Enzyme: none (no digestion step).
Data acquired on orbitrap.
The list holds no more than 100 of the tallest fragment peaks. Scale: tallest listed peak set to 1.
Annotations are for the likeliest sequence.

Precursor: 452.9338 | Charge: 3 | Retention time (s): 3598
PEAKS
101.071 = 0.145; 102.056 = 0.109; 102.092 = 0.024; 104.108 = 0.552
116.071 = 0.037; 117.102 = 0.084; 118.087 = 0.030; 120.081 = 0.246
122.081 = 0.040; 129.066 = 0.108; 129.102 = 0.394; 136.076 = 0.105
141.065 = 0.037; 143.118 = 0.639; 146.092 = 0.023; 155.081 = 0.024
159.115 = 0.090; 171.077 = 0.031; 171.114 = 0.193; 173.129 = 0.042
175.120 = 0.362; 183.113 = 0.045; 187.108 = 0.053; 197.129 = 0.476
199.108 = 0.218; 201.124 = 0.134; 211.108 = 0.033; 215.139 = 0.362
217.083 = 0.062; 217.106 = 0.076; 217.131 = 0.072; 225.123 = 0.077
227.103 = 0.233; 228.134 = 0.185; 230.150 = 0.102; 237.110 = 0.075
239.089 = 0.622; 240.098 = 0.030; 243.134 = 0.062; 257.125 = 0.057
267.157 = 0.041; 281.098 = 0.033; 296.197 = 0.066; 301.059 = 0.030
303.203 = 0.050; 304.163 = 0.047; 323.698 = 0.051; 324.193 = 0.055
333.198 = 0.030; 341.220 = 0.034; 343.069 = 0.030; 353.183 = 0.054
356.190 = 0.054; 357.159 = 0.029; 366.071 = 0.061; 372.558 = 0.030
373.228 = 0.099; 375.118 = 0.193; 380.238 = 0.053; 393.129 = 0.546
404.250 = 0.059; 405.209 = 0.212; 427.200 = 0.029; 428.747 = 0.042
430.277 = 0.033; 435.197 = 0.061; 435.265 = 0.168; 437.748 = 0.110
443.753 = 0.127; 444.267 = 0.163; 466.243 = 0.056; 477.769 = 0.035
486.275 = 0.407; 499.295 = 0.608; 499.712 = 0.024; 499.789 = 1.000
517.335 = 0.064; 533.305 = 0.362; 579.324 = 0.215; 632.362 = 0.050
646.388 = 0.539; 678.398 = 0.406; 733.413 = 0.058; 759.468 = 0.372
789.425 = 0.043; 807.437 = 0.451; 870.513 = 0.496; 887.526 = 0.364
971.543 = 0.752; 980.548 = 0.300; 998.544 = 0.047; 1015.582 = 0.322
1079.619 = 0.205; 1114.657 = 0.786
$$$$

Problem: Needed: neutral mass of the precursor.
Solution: 1355.780 Da, calculated as (m/z − 1.00728) × 3.

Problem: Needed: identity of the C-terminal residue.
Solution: R = arginine.

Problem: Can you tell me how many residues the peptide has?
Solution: 11 residues.

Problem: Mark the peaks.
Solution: y1 +R 175.120; y2 +E 304.163; y3 +T 405.209; y4 +K 533.305; y4 2+ 267.157; y5 +L 646.388; y5 2+ 323.698; y6 +I 759.468; y6 2+ 380.238; y7 +Q 887.526; y7 2+ 444.267; y8 +Q 1015.582; y9 +V 1114.657; b2 +EL 243.134; y7-NH3 870.513; y7-H2O 2+ 435.265; y8-NH3 998.544; y8-H2O 2+ 499.295; y8-NH3 2+ 499.789; b2-H2O 225.123; b3-H2O 324.193; a1 102.056; a2 215.139; int(LVQ) 341.220; int(VQQ) 356.190; Imm-Q 101.071

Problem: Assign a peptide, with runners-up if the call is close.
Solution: ELVQQILKTER
Chance of being right: 99%

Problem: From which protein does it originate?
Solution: DNA polymerase alpha catalytic subunit (POLA1, P09884), residues 710 to 720.

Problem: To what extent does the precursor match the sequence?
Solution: The calculated m/z is 452.9330, so the error is +1.7 ppm.